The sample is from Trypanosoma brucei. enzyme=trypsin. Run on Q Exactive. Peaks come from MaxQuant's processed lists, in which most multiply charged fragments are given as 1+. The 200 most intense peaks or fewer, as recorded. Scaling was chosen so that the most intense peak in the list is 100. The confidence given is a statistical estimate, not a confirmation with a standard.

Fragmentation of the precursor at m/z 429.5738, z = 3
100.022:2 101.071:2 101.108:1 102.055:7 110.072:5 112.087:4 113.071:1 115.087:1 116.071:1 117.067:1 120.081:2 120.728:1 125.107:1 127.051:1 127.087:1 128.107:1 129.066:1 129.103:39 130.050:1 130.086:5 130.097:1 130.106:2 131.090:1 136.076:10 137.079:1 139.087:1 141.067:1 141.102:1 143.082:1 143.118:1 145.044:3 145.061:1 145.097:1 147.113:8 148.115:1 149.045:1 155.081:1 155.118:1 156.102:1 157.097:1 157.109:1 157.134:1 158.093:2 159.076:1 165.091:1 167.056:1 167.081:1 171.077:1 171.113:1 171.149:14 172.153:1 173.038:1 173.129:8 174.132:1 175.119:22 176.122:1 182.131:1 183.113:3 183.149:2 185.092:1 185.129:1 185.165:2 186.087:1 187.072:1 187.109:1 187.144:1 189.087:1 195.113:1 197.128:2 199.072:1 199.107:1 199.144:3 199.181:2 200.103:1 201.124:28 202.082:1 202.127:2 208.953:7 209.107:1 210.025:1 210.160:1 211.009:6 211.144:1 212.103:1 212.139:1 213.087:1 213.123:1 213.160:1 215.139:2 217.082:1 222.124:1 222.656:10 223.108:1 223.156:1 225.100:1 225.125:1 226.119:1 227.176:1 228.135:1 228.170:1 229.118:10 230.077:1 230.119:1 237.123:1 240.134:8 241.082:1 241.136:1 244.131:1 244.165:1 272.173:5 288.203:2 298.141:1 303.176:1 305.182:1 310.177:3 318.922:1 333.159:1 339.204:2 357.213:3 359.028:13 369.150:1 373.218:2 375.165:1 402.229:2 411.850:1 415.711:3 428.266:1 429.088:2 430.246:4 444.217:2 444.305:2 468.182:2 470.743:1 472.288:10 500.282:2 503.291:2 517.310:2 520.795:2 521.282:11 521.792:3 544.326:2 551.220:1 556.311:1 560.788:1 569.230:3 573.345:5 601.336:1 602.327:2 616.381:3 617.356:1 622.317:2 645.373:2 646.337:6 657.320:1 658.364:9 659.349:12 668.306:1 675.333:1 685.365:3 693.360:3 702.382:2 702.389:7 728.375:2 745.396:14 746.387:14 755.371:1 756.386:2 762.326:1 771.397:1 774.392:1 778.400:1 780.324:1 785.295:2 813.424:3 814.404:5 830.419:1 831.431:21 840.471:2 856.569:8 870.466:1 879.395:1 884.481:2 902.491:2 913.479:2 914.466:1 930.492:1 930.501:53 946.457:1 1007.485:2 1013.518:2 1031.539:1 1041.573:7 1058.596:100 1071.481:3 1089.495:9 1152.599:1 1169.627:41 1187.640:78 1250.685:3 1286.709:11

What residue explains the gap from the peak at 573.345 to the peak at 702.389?
Spacing 129.044 -> glutamate (E), residue mass 129.043.

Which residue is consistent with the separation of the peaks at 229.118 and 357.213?
The difference is 128.095, which corresponds to lysine (K), residue mass 128.095.

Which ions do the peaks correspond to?
- 175.119: y1
- 444.305: y3
- 222.656: y3++
- 573.345: y4
- 702.389: y5
- 831.431: y6
- 930.501: y7
- 1058.596: y8
- 1187.640: y9
- 229.118: b2
- 357.213: b3
- 157.109: y1-H2O
- 158.093: y1-NH3
- 685.365: y5-NH3
- 813.424: y6-H2O
- 814.404: y6-NH3
- 913.479: y7-NH3
- 1041.573: y8-NH3
- 520.795: y8-H2O++
- 1169.627: y9-H2O
- 339.204: b3-H2O
- 201.124: a2
- 1286.709: precursor
- 228.170: internal KV
- 101.108: imm(K)
- 102.055: imm(E)
- 112.087: imm(R-NH3)
- 176.122: y1 isotope
- 202.127: a2 isotope
- 223.156: y3++ isotope
- 230.119: b2 isotope

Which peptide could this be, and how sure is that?
VEKVEEELRR
Match probability: 99%

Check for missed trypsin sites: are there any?
2 found, after K3 and R9.

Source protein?
73 kDa paraflagellar rod protein (Tb03.26J7.510, Q580L2), residues 139 to 148.

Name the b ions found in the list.
b2 and b3.

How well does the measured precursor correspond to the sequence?
The m/z calculates to 429.5736, so the error is +0.4 ppm.